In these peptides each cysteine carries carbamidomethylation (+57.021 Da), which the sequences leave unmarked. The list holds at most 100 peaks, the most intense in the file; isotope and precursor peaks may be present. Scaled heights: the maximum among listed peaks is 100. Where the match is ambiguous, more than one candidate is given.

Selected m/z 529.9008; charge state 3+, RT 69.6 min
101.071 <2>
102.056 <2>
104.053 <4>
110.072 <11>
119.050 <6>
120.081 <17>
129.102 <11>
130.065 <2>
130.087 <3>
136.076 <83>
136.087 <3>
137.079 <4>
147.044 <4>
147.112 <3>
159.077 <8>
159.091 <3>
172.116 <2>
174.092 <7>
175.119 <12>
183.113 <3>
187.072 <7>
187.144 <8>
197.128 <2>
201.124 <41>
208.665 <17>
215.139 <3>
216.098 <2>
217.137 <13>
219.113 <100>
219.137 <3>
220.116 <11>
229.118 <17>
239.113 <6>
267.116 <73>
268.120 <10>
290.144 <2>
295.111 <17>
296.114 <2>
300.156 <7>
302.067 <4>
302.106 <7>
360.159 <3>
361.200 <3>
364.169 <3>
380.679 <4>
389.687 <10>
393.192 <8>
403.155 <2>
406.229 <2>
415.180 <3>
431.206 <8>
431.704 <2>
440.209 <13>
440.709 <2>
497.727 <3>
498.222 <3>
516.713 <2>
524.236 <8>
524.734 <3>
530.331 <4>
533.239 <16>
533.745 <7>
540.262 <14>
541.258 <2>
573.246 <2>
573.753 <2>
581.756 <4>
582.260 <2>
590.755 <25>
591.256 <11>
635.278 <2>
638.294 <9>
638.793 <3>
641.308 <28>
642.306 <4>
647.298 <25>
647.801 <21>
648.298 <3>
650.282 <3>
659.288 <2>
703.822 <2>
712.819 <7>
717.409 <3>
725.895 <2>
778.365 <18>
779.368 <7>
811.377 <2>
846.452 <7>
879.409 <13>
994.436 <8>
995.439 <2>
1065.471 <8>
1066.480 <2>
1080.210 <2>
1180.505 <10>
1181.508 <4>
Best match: YMLDADTHTFSMR (secure, 99%)
Mods: none | Chemical formula: C68H102N18O22S2 | Precursor error: -3.3 ppm | Bonds covered: 11 of 12 | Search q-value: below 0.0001 | Order taken from the database: S11-M12
Identified fragments:
imm(Y) 136.08
a(2) 267.12
int LD-CO 201.12
y(5) 641.31
y(11)^2 647.30
y(10)^2 590.76
y(11)^2+i 647.80
y(6) 778.37
b(2) 295.11
imm(F) 120.08
int LD 229.12
y(9)^2 533.24
y(4) 540.26
y(7)^2 440.21
y(7) 879.41
y(1) 175.12
y(10)^2+i 591.26
imm(H) 110.07
y(10) 1180.51
a(2)+i 268.12
y(6)^2 389.69
y(11)-H2O^2 638.29
y(9) 1065.47
y(7)-H2O^2 431.21
y(8) 994.44
int DA-CO 159.08
y(3) 393.19
y(9)^2+i 533.75
int DA 187.07
y(12)^2 712.82
y(6)+i 779.37
int LDA 300.16
int TH 239.11
imm(Y)+i 137.08
imm(M) 104.05
y(6)-H2O^2 380.68
y(5)+i 642.31
y(10)+i 1181.51
y(10)-H2O^2 581.76
int MLD 360.16
y(8)^2 497.73
y(11)^2+2i 648.30
y(11)-H2O^2+i 638.79
int LDAD 415.18
y(8)+i 995.44
y(9)+i 1066.48
y(7)^2+i 440.71
y(7)-H2O^2+i 431.70
b(2)+i 296.11
y(10)-H2O^2+i 582.26
y(12)-H2O^2 703.82

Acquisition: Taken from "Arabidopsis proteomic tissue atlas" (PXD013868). The sample was taken from Arabidopsis thaliana. Atlas of the proteome and phosphoproteome of 30 tissues of Arabidopsis thaliana Col-0, with protein complex profiling by size-exclusion chromatography in leaf, flower and root, and a seed protein chase experiment with cycloheximide or MG132 over 8 to 24 h. Each sample was deeply fractionated offline, so runs are fractions of samples. The sample: strain: Columbia-0; genotype: wild type. For digestion, trypsin was used. The peptide ions were fragmented by HCD; the mass spectrometer was Q Exactive HF.